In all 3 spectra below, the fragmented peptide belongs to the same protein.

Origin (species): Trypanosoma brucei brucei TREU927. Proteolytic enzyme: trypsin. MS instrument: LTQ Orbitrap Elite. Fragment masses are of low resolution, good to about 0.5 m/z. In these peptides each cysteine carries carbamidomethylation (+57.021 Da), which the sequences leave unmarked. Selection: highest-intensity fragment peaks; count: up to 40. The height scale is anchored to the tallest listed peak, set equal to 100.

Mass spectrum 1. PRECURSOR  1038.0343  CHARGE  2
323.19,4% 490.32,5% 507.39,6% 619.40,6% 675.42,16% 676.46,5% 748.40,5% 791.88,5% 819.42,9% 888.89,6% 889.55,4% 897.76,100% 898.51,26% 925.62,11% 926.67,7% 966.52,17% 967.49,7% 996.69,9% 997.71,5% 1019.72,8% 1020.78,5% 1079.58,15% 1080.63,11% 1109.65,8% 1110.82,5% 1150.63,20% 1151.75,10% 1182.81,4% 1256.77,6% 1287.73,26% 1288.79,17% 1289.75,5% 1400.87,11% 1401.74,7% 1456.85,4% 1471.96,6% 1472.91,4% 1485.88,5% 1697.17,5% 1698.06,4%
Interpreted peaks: 490.32 [y4], 619.40 [y5], 675.42 [b7], 676.46 [b7+i], 748.40 [y6], 819.42 [y7], 897.76 [y16^2], 925.62 [b9], 926.67 [b9+i], 966.52 [y8], 967.49 [y8+i], 996.69 [b10], 997.71 [b10+i], 1079.58 [y9], 1080.63 [y9+i], 1109.65 [b11], 1110.82 [b11+i], 1150.63 [y10], 1151.75 [y10+i], 1256.77 [b12], 1287.73 [y11], 1288.79 [y11+i], 1400.87 [y12], 1401.74 [y12+i], 1456.85 [b14], 1471.96 [y13], 1472.91 [y13+i]
Candidates, best first:
  (-17.03)-QGIPPQALHALFAEESVER: 99%

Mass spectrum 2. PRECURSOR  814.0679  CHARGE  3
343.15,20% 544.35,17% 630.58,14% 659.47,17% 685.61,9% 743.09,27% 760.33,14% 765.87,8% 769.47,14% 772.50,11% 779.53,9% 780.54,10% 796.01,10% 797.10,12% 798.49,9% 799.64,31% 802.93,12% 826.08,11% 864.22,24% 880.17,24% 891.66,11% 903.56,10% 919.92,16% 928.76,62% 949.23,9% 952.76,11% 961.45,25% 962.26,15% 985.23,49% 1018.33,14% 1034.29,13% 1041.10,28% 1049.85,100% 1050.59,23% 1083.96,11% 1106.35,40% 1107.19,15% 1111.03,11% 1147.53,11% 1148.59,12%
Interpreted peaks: 343.15 [b3], 544.35 [y5], 659.47 [y6], 685.61 [y12^2], 743.09 [y13^2], 760.33 [b13-18^2], 769.47 [b13^2], 772.50 [y7], 799.64 [y14^2], 826.08 [b14-18^2], 864.22 [y15^2], 891.66 [b15^2], 903.56 [y8], 928.76 [y16^2], 949.23 [b16^2], 985.23 [y17^2], 1034.29 [b18^2], 1049.85 [y18^2], 1083.96 [b19^2], 1106.35 [y19^2], 1147.53 [b20^2]
Candidates, best first:
  NDIELEELDEHVTMLDGLVQK: 99%

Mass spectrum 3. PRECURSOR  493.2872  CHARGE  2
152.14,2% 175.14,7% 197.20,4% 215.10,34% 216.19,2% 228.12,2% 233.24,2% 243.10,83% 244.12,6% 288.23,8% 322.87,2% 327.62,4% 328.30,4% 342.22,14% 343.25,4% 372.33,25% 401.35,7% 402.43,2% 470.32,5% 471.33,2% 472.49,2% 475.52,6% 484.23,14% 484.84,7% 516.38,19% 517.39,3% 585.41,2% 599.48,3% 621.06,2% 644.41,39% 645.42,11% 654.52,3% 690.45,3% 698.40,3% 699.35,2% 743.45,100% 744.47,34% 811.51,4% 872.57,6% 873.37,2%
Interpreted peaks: 175.14 [y1], 215.10 [a2], 243.10 [b2], 288.23 [y2], 342.22 [b3], 372.33 [y6^2], 401.35 [y3], 402.43 [y3+i], 470.32 [b4], 484.23 [parent-18^2], 516.38 [y4], 517.39 [y4+i], 585.41 [b5], 644.41 [y5], 645.42 [y5+i], 698.40 [b6], 743.45 [y6], 744.47 [y6+i], 811.51 [b7], 872.57 [y7]
Candidates, best first:
  LEVQDLLR: 99%

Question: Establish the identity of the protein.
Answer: Flagellar attachment zone protein 1 conserved domain-containing protein (TB927.1.4310, Q4GYE7).